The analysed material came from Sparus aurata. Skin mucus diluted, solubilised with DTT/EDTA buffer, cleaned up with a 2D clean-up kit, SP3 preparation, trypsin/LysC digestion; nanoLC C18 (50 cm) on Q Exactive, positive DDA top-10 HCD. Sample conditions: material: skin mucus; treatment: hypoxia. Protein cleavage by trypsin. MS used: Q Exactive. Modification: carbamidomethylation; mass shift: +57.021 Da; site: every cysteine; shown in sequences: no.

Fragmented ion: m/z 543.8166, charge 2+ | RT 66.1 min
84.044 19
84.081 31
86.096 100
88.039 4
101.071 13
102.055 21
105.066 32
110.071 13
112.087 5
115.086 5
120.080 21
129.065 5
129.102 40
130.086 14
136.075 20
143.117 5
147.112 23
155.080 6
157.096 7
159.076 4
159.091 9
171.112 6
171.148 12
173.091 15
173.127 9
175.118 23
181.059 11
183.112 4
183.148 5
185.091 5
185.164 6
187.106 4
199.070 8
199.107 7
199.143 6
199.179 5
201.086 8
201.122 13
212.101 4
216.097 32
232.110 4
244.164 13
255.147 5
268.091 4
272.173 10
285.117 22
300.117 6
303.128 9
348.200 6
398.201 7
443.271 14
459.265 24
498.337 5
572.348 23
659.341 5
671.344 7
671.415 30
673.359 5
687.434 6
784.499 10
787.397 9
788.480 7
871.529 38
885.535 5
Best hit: SQSIVLGLNR
Confidence in the match: 0.99
Chemical formula: C46H83N15O15
Calculated mass: 1085.6193 Da
Explained intensity: 43%
Cleavages seen: 6 of 9
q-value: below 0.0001
Protein match: Glutathione synthetase (GSS, A0A671UDV2)
Species: Sparus aurata
Order not fixed by the main ion series: S1-Q2, G7-N9
Explained peaks:
84.044 Imm-Q-NH3
86.096 Imm-L/I
101.071 Imm-Q
112.087 Imm-R-NH3
175.118 y1
199.070 b2-NH3
216.097 b2
285.117 b3-H2O
303.128 b3
398.201 b4-H2O
459.265 y4
572.348 y5
671.415 y6
784.499 y7
871.529 y8